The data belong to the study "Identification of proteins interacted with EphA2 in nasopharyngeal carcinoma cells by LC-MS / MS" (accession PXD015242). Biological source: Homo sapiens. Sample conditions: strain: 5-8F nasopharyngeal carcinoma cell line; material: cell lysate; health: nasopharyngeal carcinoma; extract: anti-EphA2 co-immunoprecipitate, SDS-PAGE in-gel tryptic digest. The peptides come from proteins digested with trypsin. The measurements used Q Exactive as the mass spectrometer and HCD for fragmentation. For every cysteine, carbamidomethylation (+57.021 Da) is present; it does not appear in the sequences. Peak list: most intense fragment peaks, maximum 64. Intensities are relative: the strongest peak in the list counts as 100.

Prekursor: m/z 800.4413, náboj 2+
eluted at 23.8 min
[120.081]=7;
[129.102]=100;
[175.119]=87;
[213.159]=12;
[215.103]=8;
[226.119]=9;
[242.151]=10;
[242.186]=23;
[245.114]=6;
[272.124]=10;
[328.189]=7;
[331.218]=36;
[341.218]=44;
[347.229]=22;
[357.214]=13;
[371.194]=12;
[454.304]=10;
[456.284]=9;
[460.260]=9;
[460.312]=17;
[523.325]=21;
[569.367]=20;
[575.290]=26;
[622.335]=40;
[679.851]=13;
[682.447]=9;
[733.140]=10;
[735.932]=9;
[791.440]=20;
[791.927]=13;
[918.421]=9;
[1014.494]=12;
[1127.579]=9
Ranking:
  LKDVLLQ(deam)VDDERR [fairly confident]
Formula: C68H118N20O24
Calculated mass: 1598.8628 Da
Explained intensity: 57%
Stretches of unproven order: L1-K2, Q7-D9
Assigned peaks:
[120.081]=7 (?);
[129.102]=100 (?);
[175.119]=87 (y1);
[213.159]=12 (int. VL);
[215.103]=8 (int. DV);
[226.119]=9 (?);
[242.151]=10 (?);
[242.186]=23 (b2);
[245.114]=6 (?);
[272.124]=10 (?);
[328.189]=7 (int. DVL);
[331.218]=36 (y2);
[341.218]=44 (?);
[347.229]=22 (?);
[357.214]=13 (b3);
[371.194]=12 (?);
[454.304]=10 (?);
[456.284]=9 (b4);
[460.260]=9 (y3);
[460.312]=17 (?);
[523.325]=21 (?);
[569.367]=20 (b5);
[575.290]=26 (y4);
[622.335]=40 (y10²⁺);
[679.851]=13 (y11²⁺);
[682.447]=9 (b6);
[733.140]=10 (?);
[735.932]=9 (?);
[791.440]=20 (parent-H2O²⁺);
[791.927]=13 (parent-NH3²⁺);
[918.421]=9 (y7);
[1014.494]=12 (y8-NH3);
[1127.579]=9 (y9-NH3)